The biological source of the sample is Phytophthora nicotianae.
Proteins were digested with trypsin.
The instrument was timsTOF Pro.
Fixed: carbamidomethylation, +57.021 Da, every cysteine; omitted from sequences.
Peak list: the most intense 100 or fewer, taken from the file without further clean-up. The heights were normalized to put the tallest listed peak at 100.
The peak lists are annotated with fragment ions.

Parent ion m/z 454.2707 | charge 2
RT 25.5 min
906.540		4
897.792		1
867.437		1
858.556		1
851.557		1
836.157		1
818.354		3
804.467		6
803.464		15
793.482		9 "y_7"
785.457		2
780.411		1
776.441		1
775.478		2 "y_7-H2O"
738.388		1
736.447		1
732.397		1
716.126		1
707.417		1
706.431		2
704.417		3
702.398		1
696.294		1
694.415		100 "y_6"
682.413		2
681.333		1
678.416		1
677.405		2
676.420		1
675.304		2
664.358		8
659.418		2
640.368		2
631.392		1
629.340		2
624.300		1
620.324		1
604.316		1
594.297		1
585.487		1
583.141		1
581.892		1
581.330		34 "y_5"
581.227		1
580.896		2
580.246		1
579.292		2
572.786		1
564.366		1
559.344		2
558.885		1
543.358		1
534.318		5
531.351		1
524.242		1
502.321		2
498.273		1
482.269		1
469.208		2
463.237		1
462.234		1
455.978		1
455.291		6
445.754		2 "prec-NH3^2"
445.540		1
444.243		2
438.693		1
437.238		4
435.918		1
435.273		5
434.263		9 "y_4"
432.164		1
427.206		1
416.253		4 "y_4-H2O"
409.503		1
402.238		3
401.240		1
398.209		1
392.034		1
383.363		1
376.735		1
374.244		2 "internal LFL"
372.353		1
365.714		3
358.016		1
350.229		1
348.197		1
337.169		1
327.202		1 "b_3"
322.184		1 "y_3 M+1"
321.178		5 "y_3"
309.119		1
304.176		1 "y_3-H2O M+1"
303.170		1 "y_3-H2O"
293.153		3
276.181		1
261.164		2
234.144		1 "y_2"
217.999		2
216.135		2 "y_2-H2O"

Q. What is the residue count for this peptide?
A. 8 residues in total.

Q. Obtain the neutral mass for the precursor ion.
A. With 1.00728 as the proton mass, (m/z − 1.00728) × 2 = 906.527 Da.

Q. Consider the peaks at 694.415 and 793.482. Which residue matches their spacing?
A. Delta = 99.067; match: valine (V) (residue mass 99.068).

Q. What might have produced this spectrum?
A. {"NVLFLSSK": "99%"}

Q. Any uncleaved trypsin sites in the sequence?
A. None present.

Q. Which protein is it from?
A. glucose-6-phosphate 1-epimerase (AM587_10013367, W2KG31), residues 40 to 47 (other genes whose proteins hold it: 2).

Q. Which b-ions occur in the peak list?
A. b3.